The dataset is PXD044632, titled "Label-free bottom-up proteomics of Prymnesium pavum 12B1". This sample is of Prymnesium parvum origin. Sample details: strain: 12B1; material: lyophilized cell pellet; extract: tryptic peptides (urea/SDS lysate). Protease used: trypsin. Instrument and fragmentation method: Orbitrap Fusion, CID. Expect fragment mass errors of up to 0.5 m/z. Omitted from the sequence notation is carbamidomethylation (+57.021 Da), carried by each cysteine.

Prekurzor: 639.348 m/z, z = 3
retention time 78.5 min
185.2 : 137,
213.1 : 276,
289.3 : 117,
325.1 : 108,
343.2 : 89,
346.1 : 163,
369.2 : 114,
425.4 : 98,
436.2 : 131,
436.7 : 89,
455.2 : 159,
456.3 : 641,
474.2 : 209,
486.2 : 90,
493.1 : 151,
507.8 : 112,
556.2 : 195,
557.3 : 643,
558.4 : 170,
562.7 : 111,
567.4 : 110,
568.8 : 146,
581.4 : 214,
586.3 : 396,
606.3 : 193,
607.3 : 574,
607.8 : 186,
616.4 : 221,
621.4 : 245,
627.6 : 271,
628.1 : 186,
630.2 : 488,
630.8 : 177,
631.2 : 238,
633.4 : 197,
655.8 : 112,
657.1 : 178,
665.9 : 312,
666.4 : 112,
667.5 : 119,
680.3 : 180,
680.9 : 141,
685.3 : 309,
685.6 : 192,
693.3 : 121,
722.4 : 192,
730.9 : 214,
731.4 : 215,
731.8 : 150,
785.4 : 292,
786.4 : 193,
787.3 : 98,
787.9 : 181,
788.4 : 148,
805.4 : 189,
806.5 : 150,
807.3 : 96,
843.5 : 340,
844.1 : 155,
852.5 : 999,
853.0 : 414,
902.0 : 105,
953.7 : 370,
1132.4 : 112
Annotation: 456.3: y4, 557.3: y5, 685.3: y6, 343.2: y6++, 425.4: y12+++, 665.9: y13++, 787.9: y15++, 852.5: y16++, 902.0: y17++, 213.1: b2, 455.2: b4, 586.3: b5, 1132.4: b11, 616.4: b12++, 680.3: b13++, 730.9: b14++, 843.5: y16-H2O++, 607.3: b12-H2O++, 568.8: y11++ or y16+++, 633.4: precursor-H2O+++, 558.4: y5 M+1
Best candidate: IVELMGHPPASVQTPALR
Reliability: secure
Elemental formula: C85H142N24O24S
Theoretical neutral mass: 1915.0350 Da
Explained intensity: 45%
Bonds covered: 10 of 17
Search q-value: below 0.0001
Protein's organism: Prymnesium parvum